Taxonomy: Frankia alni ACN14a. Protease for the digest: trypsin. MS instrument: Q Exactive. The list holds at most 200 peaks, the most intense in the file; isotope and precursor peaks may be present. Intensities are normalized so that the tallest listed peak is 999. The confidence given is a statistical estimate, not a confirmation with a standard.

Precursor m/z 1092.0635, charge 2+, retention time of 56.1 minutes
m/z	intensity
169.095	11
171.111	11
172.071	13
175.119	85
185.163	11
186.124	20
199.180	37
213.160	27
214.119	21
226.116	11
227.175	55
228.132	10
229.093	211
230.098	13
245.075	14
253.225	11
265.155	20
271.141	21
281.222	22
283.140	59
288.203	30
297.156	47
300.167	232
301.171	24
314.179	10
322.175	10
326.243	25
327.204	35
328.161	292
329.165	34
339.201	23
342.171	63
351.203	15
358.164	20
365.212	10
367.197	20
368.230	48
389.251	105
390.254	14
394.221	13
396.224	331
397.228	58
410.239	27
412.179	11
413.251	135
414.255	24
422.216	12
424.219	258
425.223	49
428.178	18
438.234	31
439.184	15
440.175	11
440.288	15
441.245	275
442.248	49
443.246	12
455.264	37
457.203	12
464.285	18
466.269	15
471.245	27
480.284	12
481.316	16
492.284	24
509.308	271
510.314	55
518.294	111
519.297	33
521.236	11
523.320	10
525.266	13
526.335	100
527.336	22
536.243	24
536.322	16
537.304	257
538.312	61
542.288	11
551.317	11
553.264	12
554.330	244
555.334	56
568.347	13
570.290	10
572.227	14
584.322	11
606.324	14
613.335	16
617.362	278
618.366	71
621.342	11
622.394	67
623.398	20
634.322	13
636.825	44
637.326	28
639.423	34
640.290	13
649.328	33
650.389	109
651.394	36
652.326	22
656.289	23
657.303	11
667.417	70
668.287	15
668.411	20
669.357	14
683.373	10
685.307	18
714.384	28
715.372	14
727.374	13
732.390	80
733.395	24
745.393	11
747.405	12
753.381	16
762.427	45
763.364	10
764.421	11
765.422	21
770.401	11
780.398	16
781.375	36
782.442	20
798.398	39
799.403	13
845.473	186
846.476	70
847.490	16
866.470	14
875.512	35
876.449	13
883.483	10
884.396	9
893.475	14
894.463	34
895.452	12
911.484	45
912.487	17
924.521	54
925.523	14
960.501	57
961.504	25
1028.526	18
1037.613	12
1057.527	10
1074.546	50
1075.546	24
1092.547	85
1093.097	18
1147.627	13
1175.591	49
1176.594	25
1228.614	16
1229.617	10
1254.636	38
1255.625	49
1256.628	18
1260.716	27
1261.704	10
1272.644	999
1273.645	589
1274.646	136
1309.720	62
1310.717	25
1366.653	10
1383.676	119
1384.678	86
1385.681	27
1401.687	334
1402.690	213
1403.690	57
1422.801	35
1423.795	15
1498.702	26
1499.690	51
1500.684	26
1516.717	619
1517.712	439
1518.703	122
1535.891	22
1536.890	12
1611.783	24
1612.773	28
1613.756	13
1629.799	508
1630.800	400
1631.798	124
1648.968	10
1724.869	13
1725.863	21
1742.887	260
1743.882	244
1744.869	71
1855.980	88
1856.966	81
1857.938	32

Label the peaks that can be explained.
172.071: int GN | 175.119: y1 | 185.163: int VL-CO | 186.124: int NV-CO | 199.180: int LL-CO | 213.160: int VL | 214.119: int NV | 227.175: int LL | 229.093: b3 | 230.098: b3 M+1 | 245.075: int DE | 271.141: int GNV | 288.203: y2 | 300.167: a4 | 301.171: a4 M+1 | 326.243: int VLL | 327.204: int NVL | 328.161: b4 | 329.165: b4 M+1 | 358.164: int LDE | 389.251: y3 | 390.254: y3 M+1 | 413.251: a5 | 414.255: a5 M+1 | 424.219: b5-NH3 | 425.223: b5-NH3 M+1 | 428.178: int PTND | 440.288: int NVLL | 441.245: b5 | 442.248: b5 M+1 | 471.245: int LLDE | 518.294: y4 | 519.297: y4 M+1 | 526.335: a6 | 527.336: a6 M+1 | 536.322: b6-H2O | 537.304: b6-NH3 | 538.312: b6-NH3 M+1 | 554.330: b6 | 555.334: b6 M+1 | 617.362: y5 | 618.366: y5 M+1 | 636.825: y11++ | 637.326: y11++ M+1 | 639.423: a7 | 650.389: b7-NH3 | 651.394: b7-NH3 M+1 | 656.289: int PTNDLD | 667.417: b7 | 714.384: y6-H2O | 732.390: y6 | 733.395: y6 M+1 | 765.422: b8-NH3 | 782.442: b8 | 845.473: y7 | 846.476: y7 M+1 | 883.483: a9 | 893.475: b9-H2O | 894.463: b9-NH3 | 911.484: b9 | 912.487: b9 M+1 | 960.501: y8 | 961.504: y8 M+1 | 1057.527: y9-NH3 | 1074.546: y9 | 1075.546: y9 M+1 | 1175.591: y10 | 1176.594: y10 M+1 | 1254.636: y11-H2O | 1255.625: y11-NH3 | 1256.628: y11-NH3 M+1 | 1272.644: y11 | 1273.645: y11 M+1 | 1274.646: y11 M+2 | 1383.676: y12-H2O | 1384.678: y12-H2O M+1 | 1385.681: y12-H2O M+2 | 1401.687: y12 | 1402.690: y12 M+1 | 1403.690: y12 M+2 | 1498.702: y13-H2O | 1499.690: y13-NH3 | 1500.684: y13-NH3 M+1 | 1516.717: y13 | 1517.712: y13 M+1 | 1518.703: y13 M+2 | 1611.783: y14-H2O | 1612.773: y14-NH3 | 1629.799: y14 | 1630.800: y14 M+1 | 1631.798: y14 M+2 | 1724.869: y15-H2O | 1725.863: y15-NH3 | 1742.887: y15 | 1743.882: y15 M+1 | 1855.980: y16

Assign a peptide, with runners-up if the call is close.
GGNVLLLDEPTNDLDVETLR - 99%

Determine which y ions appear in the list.
y1, y2, y3, y4, y5, y6, y7, y8, y9, y10, y11, y12, y13, y14, y15 and y16.

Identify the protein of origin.
Energy-dependent translational throttle protein EttA (ettA, Q0RPN7), residues 462 to 481.